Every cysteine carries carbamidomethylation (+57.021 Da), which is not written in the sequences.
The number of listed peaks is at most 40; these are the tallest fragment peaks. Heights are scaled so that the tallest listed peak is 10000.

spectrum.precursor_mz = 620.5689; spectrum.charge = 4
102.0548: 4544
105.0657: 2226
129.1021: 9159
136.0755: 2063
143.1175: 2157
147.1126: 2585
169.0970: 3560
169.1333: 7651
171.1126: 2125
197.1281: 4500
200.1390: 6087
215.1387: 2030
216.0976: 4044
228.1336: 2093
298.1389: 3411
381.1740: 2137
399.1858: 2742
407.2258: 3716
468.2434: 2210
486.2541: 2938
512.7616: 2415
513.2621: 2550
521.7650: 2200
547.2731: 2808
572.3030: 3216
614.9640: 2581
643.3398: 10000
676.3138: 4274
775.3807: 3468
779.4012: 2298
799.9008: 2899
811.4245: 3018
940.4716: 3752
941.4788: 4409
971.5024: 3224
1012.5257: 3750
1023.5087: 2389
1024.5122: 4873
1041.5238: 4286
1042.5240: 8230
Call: KATEAAAPAETPVAEAPVVEEAKAE [probable, 90%]
Mods: none; Molecular formula: C107H175N27O40; Precursor error: -1.0 ppm; Share of listed intensity explained: 60%; Backbone bonds with an ion: 10 of 24; Protein match: Large ribosomal subunit protein bL17 (rplQ, A0A415N3D0); Position in protein: 139-163; Species: Bacteroides intestinalis; Measured neutral mass: 2478.246 Da; Order taken from the database: K1-A2, T3-A6, P8-A9, P12-A16, P17-V18, E21-E25
Peak labels: y5 547.2731, y6 676.3138, y7 775.3807, y9 971.5024, y9++ 486.2541, b2 200.1390, b6 572.3030, b7 643.3398, b9 811.4245, b10 940.4716, b11 1041.5238, y10-NH3++ 513.2621, b11-H2O 1023.5087, internal-VA-CO 143.1175, internal-AP 169.0970, internal-PV-CO 169.1333, internal-VA 171.1126, internal-PV 197.1281, internal-PAE 298.1389, internal-PAET 399.1858, internal-PVAEA 468.2434, E immonium 102.0548, b10 isotope 941.4788

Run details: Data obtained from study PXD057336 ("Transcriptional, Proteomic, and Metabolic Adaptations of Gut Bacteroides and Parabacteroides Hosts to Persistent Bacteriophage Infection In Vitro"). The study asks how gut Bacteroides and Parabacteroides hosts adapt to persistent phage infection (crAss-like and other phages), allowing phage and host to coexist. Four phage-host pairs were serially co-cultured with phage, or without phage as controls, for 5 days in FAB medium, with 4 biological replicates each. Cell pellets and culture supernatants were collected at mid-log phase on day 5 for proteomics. Digestion of the proteins employed trypsin. Peptides were fragmented with HCD and the spectra were recorded on Orbitrap Exploris 480.